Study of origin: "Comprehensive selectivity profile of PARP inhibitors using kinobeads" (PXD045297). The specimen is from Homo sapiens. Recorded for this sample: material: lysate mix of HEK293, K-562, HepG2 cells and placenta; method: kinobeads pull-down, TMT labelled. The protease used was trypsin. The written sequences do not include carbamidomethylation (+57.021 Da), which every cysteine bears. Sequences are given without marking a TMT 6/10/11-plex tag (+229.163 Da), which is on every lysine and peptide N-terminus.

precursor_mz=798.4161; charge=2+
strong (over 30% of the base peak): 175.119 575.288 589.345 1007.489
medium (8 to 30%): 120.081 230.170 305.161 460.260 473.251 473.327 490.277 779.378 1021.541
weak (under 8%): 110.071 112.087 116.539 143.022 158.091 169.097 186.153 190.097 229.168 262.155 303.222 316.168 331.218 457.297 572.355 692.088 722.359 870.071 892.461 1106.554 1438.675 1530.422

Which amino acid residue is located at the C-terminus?
Arginine (R)

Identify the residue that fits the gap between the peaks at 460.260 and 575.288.
Subtraction gives 115.028, which matches the residue mass of aspartate (D) (115.027).

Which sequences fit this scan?
TEDFGLDVPAFR
Posterior probability: 0.99

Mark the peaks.
mz,ion
112.087,imm(R-17)
120.081,imm(F)
158.091,y1-17
169.097,int. PA
175.119,y1
230.170,whole tag
303.222,a1
305.161,y2-17
316.168,int. PAF
331.218,b1
460.260,b2
473.251,y4-17
490.277,y4
575.288,b3
589.345,y5
722.359,b4
779.378,b5
892.461,b6
1007.489,b7
1021.541,y9
1106.554,b8

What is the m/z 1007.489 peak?
For m/z 1007.489, the assignment is b7: the first 7 residues (TEDFGLD), charge 1+.